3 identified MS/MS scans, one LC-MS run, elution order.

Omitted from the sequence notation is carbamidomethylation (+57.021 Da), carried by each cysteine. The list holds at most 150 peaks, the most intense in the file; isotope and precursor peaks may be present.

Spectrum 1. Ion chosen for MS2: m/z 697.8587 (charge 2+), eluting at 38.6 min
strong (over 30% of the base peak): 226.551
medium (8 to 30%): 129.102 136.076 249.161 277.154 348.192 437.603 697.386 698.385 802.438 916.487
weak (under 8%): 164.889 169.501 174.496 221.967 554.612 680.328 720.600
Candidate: YLAMNGAQSIQAK (prob. 90%)
Modifications: none
Bonds covered: 4 of 12
Precursor neutral mass: 1393.703 Da
Fragment matches: y1-H2O at 129.10, imm Y at 136.08, a2 at 249.16, b2 at 277.15, b3 at 348.19, y8 at 802.44, y9 at 916.49

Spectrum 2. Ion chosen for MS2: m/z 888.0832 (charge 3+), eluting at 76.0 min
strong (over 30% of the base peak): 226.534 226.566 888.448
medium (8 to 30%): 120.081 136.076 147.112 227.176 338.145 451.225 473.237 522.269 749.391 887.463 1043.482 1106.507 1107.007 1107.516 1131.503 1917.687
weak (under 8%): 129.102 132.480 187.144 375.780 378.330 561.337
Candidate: [Acetyl]-ASHLANIFGTEQDRVNCSFYYK (prob. 90%)
Modifications: acetylation on the N-terminus
Bonds covered: 6 of 21
Precursor neutral mass: 2661.228 Da
Fragment matches: imm F at 120.08, y1-H2O at 129.10, imm Y at 136.08, y1 at 147.11, b3 at 338.15, b4 at 451.23, y3 at 473.24, b5 at 522.27, b7 at 749.39, y18²⁺ at 1106.51, y18²⁺ iso1 at 1107.01, y18²⁺ iso2 at 1107.52

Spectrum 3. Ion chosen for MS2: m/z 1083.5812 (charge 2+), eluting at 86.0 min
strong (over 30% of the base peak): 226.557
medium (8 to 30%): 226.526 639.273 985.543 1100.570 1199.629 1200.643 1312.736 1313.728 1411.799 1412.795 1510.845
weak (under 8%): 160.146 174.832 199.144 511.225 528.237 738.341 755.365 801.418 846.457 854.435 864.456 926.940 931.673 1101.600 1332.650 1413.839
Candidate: VGEQNQVVIVDLADANNVLR (prob. 90%)
Modifications: none
Bonds covered: 8 of 19
Precursor neutral mass: 2165.148 Da
Fragment matches: internal VV at 199.14, b5-NH3 at 511.23, b5 at 528.24, b6-NH3 at 639.27, b7-NH3 at 738.34, b7 at 755.37, y7 at 801.42, b8 at 854.44, y9 at 985.54, y10 at 1100.57, y11 at 1199.63, y12 at 1312.74, y12 iso1 at 1313.73, y13 at 1411.80, y13 iso1 at 1412.80, y14 at 1510.85

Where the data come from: Organism of origin: Fomitopsis pinicola. Proteins were digested with trypsin. Recorded on Orbitrap Exploris 480.